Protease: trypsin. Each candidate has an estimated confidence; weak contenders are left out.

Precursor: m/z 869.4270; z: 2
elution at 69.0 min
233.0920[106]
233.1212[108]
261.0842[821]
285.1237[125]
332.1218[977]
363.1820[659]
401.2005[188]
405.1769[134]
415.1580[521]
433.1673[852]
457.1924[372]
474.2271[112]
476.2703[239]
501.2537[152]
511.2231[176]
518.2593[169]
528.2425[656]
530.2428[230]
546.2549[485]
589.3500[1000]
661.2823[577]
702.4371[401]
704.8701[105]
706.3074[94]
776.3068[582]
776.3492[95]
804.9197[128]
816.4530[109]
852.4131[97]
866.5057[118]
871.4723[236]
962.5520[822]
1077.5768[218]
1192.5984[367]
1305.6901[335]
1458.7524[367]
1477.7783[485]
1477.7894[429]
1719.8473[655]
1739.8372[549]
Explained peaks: y3 +TDK at 363.1820 | y4 +I at 476.2703 | y5 +L at 589.3500 | y6 +I at 702.4371 | y8 +PY at 962.5520 | y9 +D at 1077.5768 | y10 +D at 1192.5984 | y11 +L at 1305.6901 | y13 +AT at 1477.7783 | b2 +ME at 261.0842 | b3 +A at 332.1218 | b4 +T at 433.1673 | b5 +L at 546.2549 | b6 +D at 661.2823 | b7 +D at 776.3068 | b4-H2O at 415.1580 | b5-H2O at 528.2425 | a2 at 233.0920 | a4 at 405.1769 | a5 at 518.2593 | internal-ATLD at 401.2005
ID: MEATLDDPYILITDK
Confidence: 0.99
Other candidates: -
Molecular formula: C77H124N16O27S
Monoisotopic mass: 1736.8543 Da
Matched intensity: 71%
Bond coverage: 10 of 14
Measured neutral mass: 1736.839 Da